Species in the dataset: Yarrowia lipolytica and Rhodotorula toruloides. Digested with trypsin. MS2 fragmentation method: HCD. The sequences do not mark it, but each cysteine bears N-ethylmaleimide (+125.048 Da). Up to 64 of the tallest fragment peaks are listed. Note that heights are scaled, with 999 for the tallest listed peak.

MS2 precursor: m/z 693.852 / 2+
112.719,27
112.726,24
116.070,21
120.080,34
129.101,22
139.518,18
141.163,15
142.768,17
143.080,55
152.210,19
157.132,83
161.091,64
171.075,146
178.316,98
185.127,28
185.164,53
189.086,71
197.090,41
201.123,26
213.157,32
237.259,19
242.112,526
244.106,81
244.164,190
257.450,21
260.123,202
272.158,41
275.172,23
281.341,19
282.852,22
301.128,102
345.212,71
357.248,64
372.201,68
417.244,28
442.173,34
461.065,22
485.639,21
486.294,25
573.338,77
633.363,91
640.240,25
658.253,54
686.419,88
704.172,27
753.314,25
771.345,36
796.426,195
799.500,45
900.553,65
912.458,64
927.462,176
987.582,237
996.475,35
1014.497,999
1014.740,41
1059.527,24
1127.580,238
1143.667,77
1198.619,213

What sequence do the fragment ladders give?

Since the precursor at m/z 693.852 has charge 2+, its neutral mass is 1385.689 Da.

y series, read from the C-terminus, starting from water plus a proton (19.018):
y2 244.164: +225.146 = a gap consistent with K + P
y3 357.248: +113.084 = L/I
y4 486.294: +129.046 = E
y5 633.363: +147.069 = F
y6 796.426: +163.063 = Y
y7 927.462: +131.036 = M
y8 1014.497: +87.035 = S
y9 1127.580: +113.083 = L/I
y10 1198.619: +71.039 = A
What is left from the last y ion to MH+: 188.08 = a gap consistent with G + M, or S + T

Reading the b ions from the N-terminus, with a proton (1.007) as the start:
b2 189.086: +188.079 = a gap consistent with G + M, or S + T
b3 260.123: +71.037 = A

That gives {188.079}ALSMYFEL{225.146}; these steps do not settle the rest. Read L as L or I.

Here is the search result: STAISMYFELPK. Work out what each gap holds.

ST weighs 188.080, for the gap of 188.079.
PK weighs 225.148, for the gap of 225.146.
Whole peptide: calculated 1385.690 Da, measured 1385.689.

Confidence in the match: firm, 99%
Fragment ions: 120.080 (immonium F) | 129.101 (y1-H2O) | 157.132 (internal AI-CO) | 161.091 (a2) | 171.075 (b2-H2O) | 185.127 (internal AI) | 189.086 (b2) | 201.123 (internal IS) | 242.112 (b3-H2O) | 244.164 (y2) | 260.123 (b3) | 272.158 (internal AIS) | 357.248 (y3) | 486.294 (y4) | 633.363 (y5) | 796.426 (y6) | 927.462 (y7) | 996.475 (y8-H2O) | 1014.497 (y8) | 1127.580 (y9) | 1198.619 (y10)
Apparently also in the isolation window: GWGVSTIIGVAAAGK [z=2] - 244.106 (b2) | 275.172 (y3) | 301.128 (b3) | 417.244 (y5) | 573.338 (y7) | 686.419 (y8) | 799.500 (y9) | 900.553 (y10) | 987.582 (y11) | 1143.667 (y13)